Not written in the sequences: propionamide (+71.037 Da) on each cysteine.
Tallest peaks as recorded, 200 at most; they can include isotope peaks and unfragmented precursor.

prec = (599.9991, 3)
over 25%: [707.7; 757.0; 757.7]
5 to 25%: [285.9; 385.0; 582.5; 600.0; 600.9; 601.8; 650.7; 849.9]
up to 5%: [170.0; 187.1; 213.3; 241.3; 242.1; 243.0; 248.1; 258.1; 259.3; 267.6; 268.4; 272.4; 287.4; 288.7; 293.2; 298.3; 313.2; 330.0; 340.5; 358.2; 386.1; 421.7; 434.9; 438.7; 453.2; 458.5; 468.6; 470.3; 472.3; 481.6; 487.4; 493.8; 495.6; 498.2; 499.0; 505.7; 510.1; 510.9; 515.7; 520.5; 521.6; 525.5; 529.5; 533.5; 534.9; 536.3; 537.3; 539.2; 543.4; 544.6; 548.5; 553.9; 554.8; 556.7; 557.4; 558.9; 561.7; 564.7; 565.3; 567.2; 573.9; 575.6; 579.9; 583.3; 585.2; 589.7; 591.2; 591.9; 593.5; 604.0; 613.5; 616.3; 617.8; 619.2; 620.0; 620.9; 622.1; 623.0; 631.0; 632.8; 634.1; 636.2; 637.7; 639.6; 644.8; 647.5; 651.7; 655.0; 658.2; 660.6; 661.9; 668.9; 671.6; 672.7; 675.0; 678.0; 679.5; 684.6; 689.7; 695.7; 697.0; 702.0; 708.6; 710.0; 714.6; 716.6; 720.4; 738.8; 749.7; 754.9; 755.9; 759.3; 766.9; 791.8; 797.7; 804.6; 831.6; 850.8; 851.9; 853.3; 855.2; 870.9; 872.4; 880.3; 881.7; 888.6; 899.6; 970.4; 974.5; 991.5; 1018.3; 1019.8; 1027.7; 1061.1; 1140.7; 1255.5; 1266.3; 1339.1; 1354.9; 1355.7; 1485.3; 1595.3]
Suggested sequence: VWVIDDEAVIDRLVR
Conf.: almost certain
PTMs: none
Molecular formula: C81H132N22O24
Calculated mass: 1796.9785 Da
Precursor mass error: -1.7 ppm
Explained intensity: 50%
Backbone bonds with an ion: 5 of 14
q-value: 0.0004
Protein's organism: Eubacterium maltosivorans
Neutral mass: 1796.975 Da
Order not shown by the fragments: D6-R15
Annotated peaks: y13^2 at 757.0; y12^2 at 707.7; y11^2 at 650.7; b2 at 285.9; y14^2 at 849.9; b3 at 385.0; a2 at 258.1; y10^2 at 593.5; b11-H2O^2 at 619.2; y14^3 at 567.2; b3 M+1 at 386.1

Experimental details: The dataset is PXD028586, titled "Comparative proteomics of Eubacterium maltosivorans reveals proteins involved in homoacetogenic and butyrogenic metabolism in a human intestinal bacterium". In terms of species, the sample is from Eubacterium maltosivorans. Cells harvested at late exponential phase; in-stage-tip preparation with DTT reduction, acrylamide alkylation, on-tip trypsin digestion on C18 membranes; nanoLC-MS/MS on an LTQ-Orbitrap XL. Recorded for this sample: material: cells; time: late exponential phase. The digest was prepared with trypsin. Spectra were acquired by CID fragmentation. Fragment m/z values are accurate only to about 0.5.